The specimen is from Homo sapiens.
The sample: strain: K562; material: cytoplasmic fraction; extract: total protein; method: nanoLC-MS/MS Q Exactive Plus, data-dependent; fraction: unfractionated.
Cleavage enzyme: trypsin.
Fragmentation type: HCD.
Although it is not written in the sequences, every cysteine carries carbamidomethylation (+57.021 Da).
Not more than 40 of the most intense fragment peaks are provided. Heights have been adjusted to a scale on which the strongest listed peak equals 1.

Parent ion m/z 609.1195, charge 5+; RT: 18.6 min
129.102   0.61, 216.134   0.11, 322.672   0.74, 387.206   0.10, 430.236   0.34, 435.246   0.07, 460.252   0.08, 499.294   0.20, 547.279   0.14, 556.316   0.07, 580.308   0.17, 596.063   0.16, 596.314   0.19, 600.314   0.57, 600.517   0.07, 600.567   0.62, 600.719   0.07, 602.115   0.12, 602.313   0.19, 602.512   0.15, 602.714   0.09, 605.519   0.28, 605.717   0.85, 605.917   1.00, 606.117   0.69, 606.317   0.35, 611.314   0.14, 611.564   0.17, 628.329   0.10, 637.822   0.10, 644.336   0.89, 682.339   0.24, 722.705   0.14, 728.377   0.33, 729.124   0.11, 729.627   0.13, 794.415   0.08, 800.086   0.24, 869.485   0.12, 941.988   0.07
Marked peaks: y4 = 460.252, y5 = 547.279, y6 = 644.336, y6(2+) = 322.672, y8(2+) = 430.236, y11(2+) = 580.308, y11(3+) = 387.206, y12(2+) = 637.822, y19(3+) = 682.339, b2 = 216.134, b8 = 869.485, b8(2+) = 435.246, b9(2+) = 499.294, b10(2+) = 556.316, b17(2+) = 941.988, b17(3+) = 628.329, b20(3+) = 728.377, b22(3+) = 800.086, parent-H2O(5+) = 605.519, parent-NH3(5+) = 605.717, parent-NH3(5+) M+1 = 605.917, parent-NH3(5+) M+2 = 606.117, parent-NH3(5+) M+3 = 606.317
Leading candidate: KSIRDTPAKNAQKSNQN[+0.9840]GKDSKPSSTPR
Estimated confidence: 85%
Next best: something unlisted, 15%
Elemental formula: C124H213N43O46; Calculated mass: 3040.5650 Da; Error: -1.3 ppm; Protein match: Nucleophosmin (NPM1, P06748); Order not shown by the fragments: K1-S2, I3-A8, A11-Q16, G18-D20, S21-K22, S25-R28